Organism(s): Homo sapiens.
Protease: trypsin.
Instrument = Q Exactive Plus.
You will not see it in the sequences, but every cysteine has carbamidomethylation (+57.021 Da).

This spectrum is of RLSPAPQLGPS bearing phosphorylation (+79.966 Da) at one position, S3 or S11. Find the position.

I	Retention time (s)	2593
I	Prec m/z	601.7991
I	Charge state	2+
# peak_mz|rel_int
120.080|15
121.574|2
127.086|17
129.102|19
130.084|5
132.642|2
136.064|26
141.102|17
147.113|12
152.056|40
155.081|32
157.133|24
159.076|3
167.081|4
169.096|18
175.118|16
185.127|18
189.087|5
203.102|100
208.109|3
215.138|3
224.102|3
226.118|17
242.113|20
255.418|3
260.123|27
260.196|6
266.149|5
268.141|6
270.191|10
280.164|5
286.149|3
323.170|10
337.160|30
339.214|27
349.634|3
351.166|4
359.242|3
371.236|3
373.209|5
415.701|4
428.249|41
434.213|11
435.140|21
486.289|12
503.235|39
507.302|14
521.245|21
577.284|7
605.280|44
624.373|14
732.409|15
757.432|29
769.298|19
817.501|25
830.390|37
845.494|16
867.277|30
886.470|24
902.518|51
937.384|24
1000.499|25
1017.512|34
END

The evidence from y2 at 203.102, b5 at 605.280 and b7 at 830.390 fits S3 and not S11. The modification sits at S3, so the peptide is RLS(+79.97)PAPQLGPS.

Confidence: 99%
Identified fragments: 203.102 [y2], 260.123 [y3], 373.209 [y4], 270.191 [b2], 605.280 [b5], 830.390 [b7], 415.701 [b7^2], 1000.499 [b9], 242.113 [y3-H2O], 339.214 [b3-H3PO4], 507.302 [b5-H3PO4], 732.409 [b7-H3PO4], 845.494 [b8-H3PO4], 902.518 [b9-H3PO4], 577.284 [a5], 266.149 [internal PAP]